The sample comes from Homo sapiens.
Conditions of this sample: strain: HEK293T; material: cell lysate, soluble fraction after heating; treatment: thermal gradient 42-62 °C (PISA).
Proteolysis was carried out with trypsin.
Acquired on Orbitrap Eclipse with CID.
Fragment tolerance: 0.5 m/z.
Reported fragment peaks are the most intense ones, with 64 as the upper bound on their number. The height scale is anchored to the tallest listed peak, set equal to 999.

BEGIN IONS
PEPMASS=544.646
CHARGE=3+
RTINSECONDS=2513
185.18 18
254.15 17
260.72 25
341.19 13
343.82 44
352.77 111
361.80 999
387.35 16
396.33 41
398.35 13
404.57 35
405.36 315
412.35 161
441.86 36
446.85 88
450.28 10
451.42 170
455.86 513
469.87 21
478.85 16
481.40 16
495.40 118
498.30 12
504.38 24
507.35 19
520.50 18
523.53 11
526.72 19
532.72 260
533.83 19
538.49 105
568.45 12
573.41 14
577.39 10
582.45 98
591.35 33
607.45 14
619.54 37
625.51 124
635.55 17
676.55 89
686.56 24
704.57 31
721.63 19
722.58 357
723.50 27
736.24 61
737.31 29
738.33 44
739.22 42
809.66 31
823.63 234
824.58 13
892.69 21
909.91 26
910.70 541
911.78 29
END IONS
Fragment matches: 361.80 is y4++, 910.70 is b7, 455.86 is b7++, 722.58 is y4, 405.36 is y5++, 823.63 is b6, 451.42 is y1, 412.35 is b6++, 625.51 is y3, 495.40 is b8-H2O++, 538.49 is y2, 582.45 is b10-H2O++, 676.55 is b5, 446.85 is b7-H2O++, 396.33 is y5-H2O++, 619.54 is b4, 404.57 is b1, 809.66 is y5, 704.57 is y4-H2O, 911.78 is b7 isotope, 723.50 is y4 isotope, 504.38 is b8++, 892.69 is b7-H2O, 469.87 is y6-H2O++, 824.58 is b6 isotope
Top candidate: [TMTpro]-VSGAGFSPSSK[TMTpro] (99%)
Modified residues: a TMTpro tag on the N-terminus and a TMTpro tag on K11
Monoisotopic mass: 1630.9176 Da
Backbone bonds with an ion: 8 of 10
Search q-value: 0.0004
From protein: 182 kDa tankyrase-1-binding protein (TNKS1BP1, Q9C0C2)
Residues: 1132-1142
Protein's organism: Homo sapiens